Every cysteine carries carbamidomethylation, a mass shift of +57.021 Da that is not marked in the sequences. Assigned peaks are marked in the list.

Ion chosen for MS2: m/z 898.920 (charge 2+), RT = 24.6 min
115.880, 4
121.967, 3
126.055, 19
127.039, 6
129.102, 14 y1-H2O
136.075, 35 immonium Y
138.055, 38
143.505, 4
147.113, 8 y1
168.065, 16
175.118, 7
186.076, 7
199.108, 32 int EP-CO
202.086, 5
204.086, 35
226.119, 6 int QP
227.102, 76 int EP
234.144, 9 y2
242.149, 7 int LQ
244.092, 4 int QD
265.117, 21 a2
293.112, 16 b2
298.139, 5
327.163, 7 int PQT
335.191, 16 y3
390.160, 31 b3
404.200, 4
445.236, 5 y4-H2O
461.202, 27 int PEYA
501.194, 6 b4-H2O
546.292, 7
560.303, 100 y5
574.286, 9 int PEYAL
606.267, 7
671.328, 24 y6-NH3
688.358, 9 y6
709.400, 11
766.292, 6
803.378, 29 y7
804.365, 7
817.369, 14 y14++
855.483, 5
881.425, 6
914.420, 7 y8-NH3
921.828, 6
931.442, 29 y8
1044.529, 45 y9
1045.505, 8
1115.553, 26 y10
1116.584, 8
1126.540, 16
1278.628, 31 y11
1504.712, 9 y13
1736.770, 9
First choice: YEPEYALQDQPQTSK
Probability: 99%
Mods: none
Molecular formula: C79H117N19O29
Calculated mass: 1795.8265 Da
Share of listed intensity explained: 72%
Protein match: Glucosidase II subunit alpha (551205, A0A7M7IXJ7)
Residues: 111-125
Residues whose order the peaks leave open: P11-Q12

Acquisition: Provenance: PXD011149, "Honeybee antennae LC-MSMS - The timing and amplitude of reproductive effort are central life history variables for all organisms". The analysed material came from Apis mellifera. Digestion was done with trypsin. Mass spectrometer used: Q Exactive.